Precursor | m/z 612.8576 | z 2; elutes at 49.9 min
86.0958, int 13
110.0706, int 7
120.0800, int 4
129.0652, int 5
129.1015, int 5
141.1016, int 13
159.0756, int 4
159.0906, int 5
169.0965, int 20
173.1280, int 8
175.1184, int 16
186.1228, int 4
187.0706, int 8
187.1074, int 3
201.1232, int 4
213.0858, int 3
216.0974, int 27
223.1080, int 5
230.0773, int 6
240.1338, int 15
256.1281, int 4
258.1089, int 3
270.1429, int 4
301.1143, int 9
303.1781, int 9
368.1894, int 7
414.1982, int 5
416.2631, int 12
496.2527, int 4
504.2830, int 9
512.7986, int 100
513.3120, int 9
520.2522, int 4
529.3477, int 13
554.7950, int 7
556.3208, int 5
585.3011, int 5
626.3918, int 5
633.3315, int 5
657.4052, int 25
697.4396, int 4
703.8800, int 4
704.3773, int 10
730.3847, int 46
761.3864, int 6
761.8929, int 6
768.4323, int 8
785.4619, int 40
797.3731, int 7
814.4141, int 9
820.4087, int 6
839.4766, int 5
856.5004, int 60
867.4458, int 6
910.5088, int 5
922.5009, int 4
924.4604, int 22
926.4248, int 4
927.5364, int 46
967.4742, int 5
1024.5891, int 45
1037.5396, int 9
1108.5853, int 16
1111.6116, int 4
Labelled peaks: 86.0958 = Imm-L/I, 141.1016 = internal PA-CO, 169.0965 = internal PA, 173.1280 = a2, 175.1184 = y1, 201.1232 = b2, 240.1338 = internal PAA, 256.1281 = internal SPA, 303.1781 = y2, 416.2631 = y3, 496.2527 = internal PAAQQ, 504.2830 = y9-NH3^2+, 512.7986 = y9^2+, 529.3477 = y4, 556.3208 = y10^2+, 657.4052 = y5, 768.4323 = y6-NH3, 785.4619 = y6, 839.4766 = y7-NH3, 856.5004 = y7, 910.5088 = y8-NH3, 927.5364 = y8, 1024.5891 = y9, 1111.6116 = y10
Peptide: LSPAAQQLLQR (0.99)
Modified residues: none
Theoretical neutral mass: 1223.6986 Da
Bond coverage: 10 of 10
From protein: RNA pseudouridine synthase superfamily protein (TGME49_306660, S8EVM2)
Location: 4014-4024
Taxon: Toxoplasma gondii
Order not shown by the fragments: none

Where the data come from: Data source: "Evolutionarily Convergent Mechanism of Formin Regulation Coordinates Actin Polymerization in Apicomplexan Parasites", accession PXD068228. Sample source (organism): Toxoplasma gondii ME49. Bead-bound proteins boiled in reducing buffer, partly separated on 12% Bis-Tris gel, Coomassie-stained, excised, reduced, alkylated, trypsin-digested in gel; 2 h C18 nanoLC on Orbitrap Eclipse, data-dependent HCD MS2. Experimental condition: strain: ME49; extract: in-gel tryptic digest. The digesting enzyme was trypsin. Which instrument? Orbitrap Eclipse.